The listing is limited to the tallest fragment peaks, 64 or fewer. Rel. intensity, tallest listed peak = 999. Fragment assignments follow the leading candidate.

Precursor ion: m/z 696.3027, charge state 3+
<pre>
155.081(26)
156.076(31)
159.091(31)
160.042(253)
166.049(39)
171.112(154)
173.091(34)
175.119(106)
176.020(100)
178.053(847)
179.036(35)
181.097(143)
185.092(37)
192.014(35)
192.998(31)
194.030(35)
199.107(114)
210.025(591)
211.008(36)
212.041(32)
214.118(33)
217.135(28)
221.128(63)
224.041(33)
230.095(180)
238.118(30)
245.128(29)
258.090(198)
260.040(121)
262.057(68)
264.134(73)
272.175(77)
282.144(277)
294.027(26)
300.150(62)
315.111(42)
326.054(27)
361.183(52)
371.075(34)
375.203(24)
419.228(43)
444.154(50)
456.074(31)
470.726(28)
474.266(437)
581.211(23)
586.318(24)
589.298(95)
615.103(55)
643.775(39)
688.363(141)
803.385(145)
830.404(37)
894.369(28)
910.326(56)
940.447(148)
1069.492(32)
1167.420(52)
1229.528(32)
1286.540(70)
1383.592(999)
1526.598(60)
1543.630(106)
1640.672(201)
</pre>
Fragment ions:
175.119	y_1
361.183	y_3
181.097	y_3 2+
474.266	y_4
589.298	y_5
688.363	y_6
803.385	y_7
940.447	y_8
470.726	y_8 2+
1069.492	y_9
1229.528	y_10
1286.540	y_11
643.775	y_11 2+
1383.592	y_12
1543.630	y_13
1640.672	y_14
894.369	y_15 2+
199.107	b_2
300.150	b_3
1526.598	y_13-NH3
282.144	b_3-H2O
171.112	a_2
155.081	int PG
217.135	int FP-CO
230.095	int PC(+57.02)-CO
245.128	int FP
258.090	int PC(+57.02)
315.111	int C(+57.02)PG
444.154	int PGC(+57.02)E
581.211	int PGC(+57.02)EH
Putative peptide: PTTFPC(+57.02)PGC(+57.02)EHDVDLGER (0.99)
Molecular formula: C87H131N25O31S2 | Theoretical neutral mass: 2085.8884 Da | Neutral mass: 2085.886 Da | Residues the ladder does not order: P1-T2, G16-E17

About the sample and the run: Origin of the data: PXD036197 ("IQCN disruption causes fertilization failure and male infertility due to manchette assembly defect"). Source species: Mus musculus. The sample: strain: C57BL/6J; material: testis; time: 8 weeks of age; extract: calmodulin immunoprecipitation eluate. The peptides come from proteins digested with trypsin. What were the spectra measured on? Q Exactive HF. Charge deconvolution was applied to those fragments whose charge was readable.